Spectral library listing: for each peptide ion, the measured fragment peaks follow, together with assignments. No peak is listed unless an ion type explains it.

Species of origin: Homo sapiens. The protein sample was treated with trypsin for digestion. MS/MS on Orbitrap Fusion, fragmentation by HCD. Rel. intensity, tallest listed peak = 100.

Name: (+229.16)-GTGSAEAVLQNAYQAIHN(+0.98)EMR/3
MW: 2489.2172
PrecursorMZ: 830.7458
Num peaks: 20
136.076 15 imm. Y
230.170 12 intact tag
306.160 12 y2
435.201 15 y3
550.231 12 y4
603.332 15 b5
687.288 33 y5
732.373 46 b6
800.372 24 y6
803.410 100 b7
871.410 32 y7
902.479 96 b8
999.467 23 y8
1015.563 36 b9
1162.531 41 y9
1233.568 24 y10
1257.671 12 b11
1347.609 33 y11
1458.652 12 y12-NH3
1475.668 24 y12
Chance of being right: 99%

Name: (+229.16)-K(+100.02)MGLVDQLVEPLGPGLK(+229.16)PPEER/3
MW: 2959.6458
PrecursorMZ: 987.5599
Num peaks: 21
175.119 19 y1
230.170 43 intact tag
244.093 18 internal DQ
304.161 26 y2
458.281 24 b1
626.364 21 y9²⁺
627.310 63 y5
654.877 30 y10²⁺
759.428 61 b4
759.946 100 y12²⁺
858.495 55 b5
973.524 66 b6
1101.583 65 b7
1167.679 20 b17²⁺
1214.664 38 b8
1251.729 37 y9
1308.751 45 y10
1313.741 31 b9
1442.776 42 b10
1518.883 91 y12
1647.931 25 y13
Chance of being right: 90%

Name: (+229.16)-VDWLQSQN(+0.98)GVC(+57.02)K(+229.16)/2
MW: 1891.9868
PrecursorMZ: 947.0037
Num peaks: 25
230.170 82 intact tag
301.243 21 a1
329.239 25 b1
376.275 29 y1
444.265 100 b2
536.307 36 y2
602.350 12 a3
630.345 41 b3
692.397 82 y4
743.430 37 b4
807.423 23 y5
871.488 39 b5
935.484 12 y6
937.993 19 precursor-H2O²⁺
938.489 35 precursor-NH3²⁺
958.520 12 b6
1022.514 46 y7
1133.546 12 y8-NH3
1150.571 26 y8
1201.605 49 b8
1258.628 10 b9
1263.652 23 y9
1357.692 16 b10
1449.734 32 y10
1564.763 20 y11
Chance of being right: 99%

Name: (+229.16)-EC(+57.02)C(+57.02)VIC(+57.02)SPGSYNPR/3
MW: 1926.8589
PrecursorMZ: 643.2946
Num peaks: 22
133.043 17 imm. C(cam)
175.119 10 y1
230.170 13 intact tag
255.146 9 y2-NH3
272.172 11 y2
359.213 7 b1
395.696 24 y7²⁺
519.247 10 b2
549.280 6 y4
636.310 13 y5
651.281 12 a3
679.275 73 b3
693.332 36 y6
750.348 24 a4
778.344 93 b4
790.385 100 y7
877.418 45 y8
891.428 38 b5
1037.448 62 y9
1051.458 9 b6
1138.492 5 b7
1150.532 13 y10
Chance of being right: 99%